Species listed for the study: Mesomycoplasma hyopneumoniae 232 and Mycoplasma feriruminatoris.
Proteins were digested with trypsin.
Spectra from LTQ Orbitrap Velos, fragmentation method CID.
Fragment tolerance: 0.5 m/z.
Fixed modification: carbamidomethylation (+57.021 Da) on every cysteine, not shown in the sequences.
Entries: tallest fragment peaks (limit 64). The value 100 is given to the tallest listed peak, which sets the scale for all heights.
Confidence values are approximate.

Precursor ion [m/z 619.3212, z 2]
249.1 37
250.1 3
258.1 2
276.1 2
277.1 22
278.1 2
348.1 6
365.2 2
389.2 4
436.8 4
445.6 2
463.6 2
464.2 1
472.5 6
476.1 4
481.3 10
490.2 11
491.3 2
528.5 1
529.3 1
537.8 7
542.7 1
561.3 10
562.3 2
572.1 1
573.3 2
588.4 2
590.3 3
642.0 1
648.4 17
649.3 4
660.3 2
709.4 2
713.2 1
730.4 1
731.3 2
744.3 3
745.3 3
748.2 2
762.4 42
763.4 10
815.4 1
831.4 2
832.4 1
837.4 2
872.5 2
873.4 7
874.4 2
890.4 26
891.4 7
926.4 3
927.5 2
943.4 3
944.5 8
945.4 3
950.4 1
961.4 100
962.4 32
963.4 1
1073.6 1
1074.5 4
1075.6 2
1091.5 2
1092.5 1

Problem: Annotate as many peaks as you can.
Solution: 249.1 a2 | 276.1 y2 | 277.1 b2 | 348.1 b3 | 389.2 y3 | 476.1 b4 | 481.3 y9++ | 490.2 y4 | 491.3 y4 iso1 | 537.8 y10++ | 561.3 y5 | 573.3 b5-NH3 | 590.3 b5 | 648.4 y6 | 731.3 b7-NH3 | 744.3 y7-H2O | 745.3 y7-NH3 | 762.4 y7 | 763.4 y7 iso1 | 873.4 y8-NH3 | 874.4 y8-NH3 iso1 | 890.4 y8 | 891.4 y8 iso1 | 943.4 y9-H2O | 944.5 b9-H2O or y9-NH3 | 961.4 y9 | 1091.5 b10 | 1092.5 b10 iso1

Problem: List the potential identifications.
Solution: YLAQNSATLEK
ID confidence: 90%

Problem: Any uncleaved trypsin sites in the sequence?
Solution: Missed sites: 0.